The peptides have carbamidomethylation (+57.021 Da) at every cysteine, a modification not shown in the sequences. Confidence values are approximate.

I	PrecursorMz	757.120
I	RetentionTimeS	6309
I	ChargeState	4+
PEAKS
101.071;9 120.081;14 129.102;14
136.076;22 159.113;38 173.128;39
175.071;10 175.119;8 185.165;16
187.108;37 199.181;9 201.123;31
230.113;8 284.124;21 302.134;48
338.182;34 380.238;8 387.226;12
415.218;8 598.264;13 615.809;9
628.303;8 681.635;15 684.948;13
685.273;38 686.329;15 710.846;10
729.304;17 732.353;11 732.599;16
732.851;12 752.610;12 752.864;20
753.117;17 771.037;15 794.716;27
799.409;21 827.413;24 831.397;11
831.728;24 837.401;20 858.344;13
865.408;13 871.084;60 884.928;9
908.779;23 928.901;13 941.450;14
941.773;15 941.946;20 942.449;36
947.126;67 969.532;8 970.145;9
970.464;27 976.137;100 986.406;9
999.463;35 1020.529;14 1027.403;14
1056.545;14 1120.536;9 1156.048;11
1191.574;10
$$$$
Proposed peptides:
1. VSDLTQAANKN(+0.98)NDALRQAKQEMMEYR: tentative, 60%
2. VSDLTQAANKNN(+0.98)DALRQAKQEMMEYR: doubtful, 30%
Localization is not certain.
Precursor neutral mass: 3024.451 Da
Assigned peaks, assuming the first: immonium Q = 101.071, immonium Y = 136.076, a2 = 159.113, y1 = 175.119, b2 = 187.108, internal TQ = 230.113, b3-H2O = 284.124, b3 = 302.134, y2 = 338.182, a4 = 387.226, b4 = 415.218, y4 = 598.264, y15+++ = 628.303, y5 = 729.304, y25++++ = 732.353, y25++++ isotope = 732.599, y25++++ 2nd isotope = 732.851, prec-H2O++++ = 752.610, prec-NH3++++ = 752.864, prec-NH3++++ isotope = 753.117, y19+++ = 771.037, y20+++ = 794.716, y13++ = 827.413, y21+++ = 837.401, y6 = 858.344, y22+++ = 871.084, y14++ = 884.928, y23+++ = 908.779, y15++ = 941.946, y15++ isotope = 942.449, y24+++ = 947.126, y25+++ = 976.137, y7 = 986.406, y16++ = 999.463, b19++ = 1020.529, y18++ = 1120.536, y19++ = 1156.048, y20++ = 1191.574

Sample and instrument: The sample was taken from Homo sapiens. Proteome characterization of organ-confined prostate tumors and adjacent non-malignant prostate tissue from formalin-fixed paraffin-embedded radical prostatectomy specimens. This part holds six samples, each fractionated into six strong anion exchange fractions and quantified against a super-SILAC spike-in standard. Sample details: material: prostate tissue, FFPE radical prostatectomy; extract: whole cell protein extract, FASP digest; method: super-SILAC spike-in, SAX fractionation, Q Exactive. Enzyme used for proteolysis: trypsin. Note that fragmentation was by HCD.